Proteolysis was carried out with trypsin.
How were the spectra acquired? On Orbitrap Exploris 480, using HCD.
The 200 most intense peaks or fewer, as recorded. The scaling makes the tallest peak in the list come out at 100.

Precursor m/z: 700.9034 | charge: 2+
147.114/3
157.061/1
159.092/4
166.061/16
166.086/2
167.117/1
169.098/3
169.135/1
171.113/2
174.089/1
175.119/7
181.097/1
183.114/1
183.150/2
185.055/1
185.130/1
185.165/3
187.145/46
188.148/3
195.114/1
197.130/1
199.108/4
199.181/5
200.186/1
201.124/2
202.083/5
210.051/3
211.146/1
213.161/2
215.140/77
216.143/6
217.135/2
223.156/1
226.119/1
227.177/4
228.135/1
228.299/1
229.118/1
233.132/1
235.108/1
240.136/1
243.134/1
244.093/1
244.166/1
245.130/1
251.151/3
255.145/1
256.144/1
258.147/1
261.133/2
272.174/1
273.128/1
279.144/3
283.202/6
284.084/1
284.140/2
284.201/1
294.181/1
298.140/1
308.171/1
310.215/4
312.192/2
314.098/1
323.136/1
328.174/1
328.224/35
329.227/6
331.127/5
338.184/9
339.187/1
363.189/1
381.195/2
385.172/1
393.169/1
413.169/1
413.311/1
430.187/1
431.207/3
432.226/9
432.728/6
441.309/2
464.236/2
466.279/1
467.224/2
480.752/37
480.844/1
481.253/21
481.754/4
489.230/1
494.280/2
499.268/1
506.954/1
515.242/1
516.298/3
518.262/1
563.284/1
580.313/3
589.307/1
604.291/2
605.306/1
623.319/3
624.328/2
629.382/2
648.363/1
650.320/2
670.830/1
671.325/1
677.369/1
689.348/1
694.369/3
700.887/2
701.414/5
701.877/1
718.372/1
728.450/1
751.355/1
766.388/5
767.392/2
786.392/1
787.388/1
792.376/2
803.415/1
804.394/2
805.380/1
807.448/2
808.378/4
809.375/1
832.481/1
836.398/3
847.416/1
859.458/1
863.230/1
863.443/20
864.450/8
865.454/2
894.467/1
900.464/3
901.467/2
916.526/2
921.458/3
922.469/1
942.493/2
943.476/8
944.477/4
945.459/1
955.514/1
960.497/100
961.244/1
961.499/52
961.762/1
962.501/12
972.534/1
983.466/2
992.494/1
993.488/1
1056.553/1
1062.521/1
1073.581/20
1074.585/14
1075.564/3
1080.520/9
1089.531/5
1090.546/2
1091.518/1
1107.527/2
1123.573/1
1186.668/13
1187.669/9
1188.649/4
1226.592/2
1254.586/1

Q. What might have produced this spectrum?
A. TLILPPWIEYR
Confidence: 0.99

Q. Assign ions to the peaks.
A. imm. W (159.092), internal PP-CO (167.117), y1 (175.119), internal LP-CO (183.150), a2 (187.145), a2+i (188.148), internal PP (195.114), b2-H2O (197.130), internal LI-CO (199.181), internal LI-CO+i (200.186), internal LP (211.146), b2 (215.140), b2+i (216.143), internal LI (227.177), internal IE (243.134), internal PW-CO (256.144), internal PW (284.140), b3-H2O (310.215), b3 (328.224), b3+i (329.227), y2 (338.184), y2+i (339.187), internal PPW (381.195), a4 (413.311), y6(2+) (432.226), y6(2+)+i (432.728), b4 (441.309), y3 (467.224), y7(2+) (480.752), y7(2+)+i (481.253), y7(2+)+2i (481.754), internal LPPW (494.280), y4-NH3 (563.284), y4 (580.313), internal PPWIE (623.319), internal PPWIE+i (624.328), y5 (766.388), y5+i (767.392), y6 (863.443), y6+i (864.450), y6+2i (865.454), y7-H2O (942.493), y7-NH3 (943.476), y7-NH3+i (944.477), y7 (960.497), y7+i (961.499), y7+2i (962.501), y8-NH3 (1056.553), y8 (1073.581), y8+i (1074.585), y9 (1186.668), y9+i (1187.669)

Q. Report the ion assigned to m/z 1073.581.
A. m/z 1073.581: y8, the last 8 residues (LPPWIEYR), charge 1+.